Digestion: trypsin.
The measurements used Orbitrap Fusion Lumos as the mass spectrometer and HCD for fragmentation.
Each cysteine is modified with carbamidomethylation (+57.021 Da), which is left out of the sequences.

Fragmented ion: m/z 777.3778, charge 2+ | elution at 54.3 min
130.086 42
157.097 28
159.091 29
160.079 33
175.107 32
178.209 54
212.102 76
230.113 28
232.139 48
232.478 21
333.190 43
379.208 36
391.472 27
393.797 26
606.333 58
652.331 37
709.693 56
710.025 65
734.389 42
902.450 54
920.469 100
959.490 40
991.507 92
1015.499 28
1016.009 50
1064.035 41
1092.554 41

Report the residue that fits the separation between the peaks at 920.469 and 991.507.
The gap comes to 71.038. The residue that fits is alanine (A), residue mass 71.037.

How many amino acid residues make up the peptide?
Residue count: 13.

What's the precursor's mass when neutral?
In daltons, 1552.741, from (m/z − 1.00728) × 2.

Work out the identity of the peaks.
159.091 imm. W; 232.139 y2; 379.208 y3; 606.333 y5; 652.331 y11-H2O^2+; 734.389 y6; 920.469 y7; 991.507 y8; 1092.554 y9

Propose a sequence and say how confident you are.
  MTTQTAWQNLFGR (99%)